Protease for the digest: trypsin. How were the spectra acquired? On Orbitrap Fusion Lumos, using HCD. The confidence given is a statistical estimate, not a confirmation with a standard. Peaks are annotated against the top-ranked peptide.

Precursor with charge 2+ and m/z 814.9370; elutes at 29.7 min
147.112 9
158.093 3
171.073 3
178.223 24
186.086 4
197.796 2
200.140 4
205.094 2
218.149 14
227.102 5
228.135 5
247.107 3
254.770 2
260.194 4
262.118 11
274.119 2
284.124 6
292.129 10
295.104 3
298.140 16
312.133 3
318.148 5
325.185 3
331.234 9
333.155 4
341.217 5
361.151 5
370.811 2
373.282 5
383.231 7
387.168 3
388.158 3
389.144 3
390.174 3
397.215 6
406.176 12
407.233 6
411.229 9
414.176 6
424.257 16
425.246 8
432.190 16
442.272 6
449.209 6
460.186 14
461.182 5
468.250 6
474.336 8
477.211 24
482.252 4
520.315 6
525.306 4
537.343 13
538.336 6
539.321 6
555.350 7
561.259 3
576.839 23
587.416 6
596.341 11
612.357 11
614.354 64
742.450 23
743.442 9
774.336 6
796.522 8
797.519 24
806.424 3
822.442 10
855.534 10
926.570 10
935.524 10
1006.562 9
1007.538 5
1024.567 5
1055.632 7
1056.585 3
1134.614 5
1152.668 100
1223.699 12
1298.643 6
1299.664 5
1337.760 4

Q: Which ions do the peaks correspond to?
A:
y1	147.11
y2	218.15
y3	331.23
y6	614.35
y7	742.45
y8	855.53
y9	926.57
y11	1152.67
y11++	576.84
y12	1223.70
y12++	612.36
y13	1337.76
b3	292.13
b4	406.18
b5	477.21
b8	774.34
b13	1298.64
y2-H2O	200.14
y6-H2O	596.34
b3-H2O	274.12
b4-H2O	388.16
b4-NH3	389.14
b5-NH3	460.19
precursor-NH3++	806.42
internal-PE	227.10
internal-FN	262.12
internal-PAD	284.12
internal-APE	298.14
internal-FNA	333.16
internal-PADIA	468.25
internal-PEAIK	539.32

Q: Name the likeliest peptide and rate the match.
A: {"SGFNAPEAIKPADIAK": "secure, 99%"}

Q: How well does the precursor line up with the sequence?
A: Using the theoretical m/z of 814.9358, one obtains an error of +1.5 ppm.